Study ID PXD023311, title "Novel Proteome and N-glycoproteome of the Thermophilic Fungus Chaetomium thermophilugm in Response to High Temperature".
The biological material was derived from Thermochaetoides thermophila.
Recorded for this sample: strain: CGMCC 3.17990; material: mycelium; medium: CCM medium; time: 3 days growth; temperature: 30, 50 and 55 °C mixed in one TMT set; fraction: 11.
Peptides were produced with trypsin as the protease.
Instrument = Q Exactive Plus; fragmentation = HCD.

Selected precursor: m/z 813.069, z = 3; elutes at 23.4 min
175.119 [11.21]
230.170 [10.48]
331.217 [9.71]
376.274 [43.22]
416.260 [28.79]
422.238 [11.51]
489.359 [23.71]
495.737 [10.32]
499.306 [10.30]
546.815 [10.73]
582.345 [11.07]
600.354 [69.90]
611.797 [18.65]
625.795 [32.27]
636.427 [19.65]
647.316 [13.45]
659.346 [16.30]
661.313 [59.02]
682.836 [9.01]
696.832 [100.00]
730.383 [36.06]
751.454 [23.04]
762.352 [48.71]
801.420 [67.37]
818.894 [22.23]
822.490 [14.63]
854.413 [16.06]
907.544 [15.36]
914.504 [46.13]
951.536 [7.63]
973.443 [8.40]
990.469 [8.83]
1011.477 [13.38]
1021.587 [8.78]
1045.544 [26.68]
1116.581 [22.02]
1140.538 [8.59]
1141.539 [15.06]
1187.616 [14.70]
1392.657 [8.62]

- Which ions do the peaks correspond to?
  175.119 -> y1+ | 230.170 -> whole tag | 416.260 -> y4+ | 495.737 -> b7++ | 625.795 -> b9++ | 647.316 -> internal-PYAAML | 659.346 -> y6+ | 661.313 -> b10++ | 696.832 -> b11++ | 730.383 -> y7+ | 762.352 -> b12++ | 801.420 -> y8+ | 818.894 -> b13++ | 854.413 -> b14++ | 914.504 -> y9+ | 973.443 -> b7-NH3+ | 990.469 -> b7+ | 1011.477 -> b17++ | 1045.544 -> y10+ | 1116.581 -> y11+ | 1187.616 -> y12+ | 1392.657 -> b11+

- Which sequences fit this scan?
  [TMT6plex]-ADRDESSPYAAMLAAQDVAAR [secure]

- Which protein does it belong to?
  40S ribosomal protein S14-like protein (CTHT_0071230, G0SFL1, Chaetomium thermophilum), residues 63 to 83.

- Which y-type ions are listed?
  y1, y4, y6, y7, y8, y9, y10, y11 and y12.

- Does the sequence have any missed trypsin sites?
  Yes, 1; the enzyme did not cut after R3.